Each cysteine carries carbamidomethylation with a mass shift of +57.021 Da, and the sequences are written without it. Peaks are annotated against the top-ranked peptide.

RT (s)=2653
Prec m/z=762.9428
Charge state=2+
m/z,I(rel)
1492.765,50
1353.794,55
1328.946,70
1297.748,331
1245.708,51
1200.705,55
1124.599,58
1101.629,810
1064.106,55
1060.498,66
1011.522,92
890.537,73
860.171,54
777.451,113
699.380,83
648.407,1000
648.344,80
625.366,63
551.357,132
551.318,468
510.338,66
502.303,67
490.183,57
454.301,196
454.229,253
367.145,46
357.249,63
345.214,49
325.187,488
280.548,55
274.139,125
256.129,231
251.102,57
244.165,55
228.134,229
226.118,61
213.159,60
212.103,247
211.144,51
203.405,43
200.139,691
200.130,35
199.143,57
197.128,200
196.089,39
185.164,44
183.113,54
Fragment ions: 197.128: internal PV, 200.139: a2, 211.144: internal LP, 212.103: internal PN, 228.134: b2, 325.187: b3, 357.249: y3, 454.229: internal PNLE, 454.301: y4, 502.303: internal PPPPL, 551.318: y10²⁺, 551.357: y5, 648.407: y6, 777.451: y7, 890.537: y8, 1101.629: y10, 1200.705: y11, 1297.748: y12
Hits:
* NLPVPNLEPPPPLK | 99%
Modifications: none | Calculated mass: 1523.8712 Da | Precursor mass error: -0.1 ppm | Explained intensity: 74% | Cleavages seen: 9 of 13 | Order not shown by the fragments: N1-L2, P5-N6, P12-K14

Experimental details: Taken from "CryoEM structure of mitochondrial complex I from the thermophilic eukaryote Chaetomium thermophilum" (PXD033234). The sample was prepared from Thermochaetoides thermophila. Experimental condition: material: purified mitochondrial complex I. Proteins were proteolysed with trypsin. Instrument: Orbitrap Fusion Lumos; fragmentation: HCD.